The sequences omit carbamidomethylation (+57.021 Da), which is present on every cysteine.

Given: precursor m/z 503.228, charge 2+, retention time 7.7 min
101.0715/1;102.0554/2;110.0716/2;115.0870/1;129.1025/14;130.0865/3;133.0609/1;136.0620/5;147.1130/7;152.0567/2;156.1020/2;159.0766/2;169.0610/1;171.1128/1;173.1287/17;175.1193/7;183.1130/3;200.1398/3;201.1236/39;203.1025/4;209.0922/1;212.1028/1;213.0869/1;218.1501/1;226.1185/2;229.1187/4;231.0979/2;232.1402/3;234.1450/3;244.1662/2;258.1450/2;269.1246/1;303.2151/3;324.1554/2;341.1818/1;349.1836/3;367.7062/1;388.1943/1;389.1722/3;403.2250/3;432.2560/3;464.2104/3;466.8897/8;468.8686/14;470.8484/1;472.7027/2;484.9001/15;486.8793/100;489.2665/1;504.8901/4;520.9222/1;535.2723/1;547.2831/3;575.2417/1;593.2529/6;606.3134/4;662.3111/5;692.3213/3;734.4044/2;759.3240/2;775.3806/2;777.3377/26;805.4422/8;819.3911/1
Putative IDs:
  DIDDDEKR	99%
Modifications: none
Chemical formula: C39H64N12O19
Explained intensity: 26%
Backbone bonds with an ion: 6 of 7
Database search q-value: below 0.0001
Measured neutral mass: 1004.441 Da
Peaks accounted for:
- 175.1193: y1
- 303.2151: y2
- 432.2560: y3
- 547.2831: y4
- 662.3111: y5
- 777.3377: y6
- 389.1722: y6²⁺
- 229.1187: b2
- 759.3240: y6-H2O
- 201.1236: a2
- 102.0554: Imm-E

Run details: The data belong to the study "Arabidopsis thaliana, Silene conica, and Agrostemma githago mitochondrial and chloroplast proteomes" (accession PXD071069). The sample: organism: Arabidopsis thaliana; strain: Col-0; material: purified chloroplasts from rosette leaves; time: about 9 weeks after sowing; medium: potting mix, short day (10 h light); extract: PreOmics iST lysis, S-trap tryptic digest. The proteins were cleaved with trypsin. These are HCD spectra acquired on Q Exactive HF.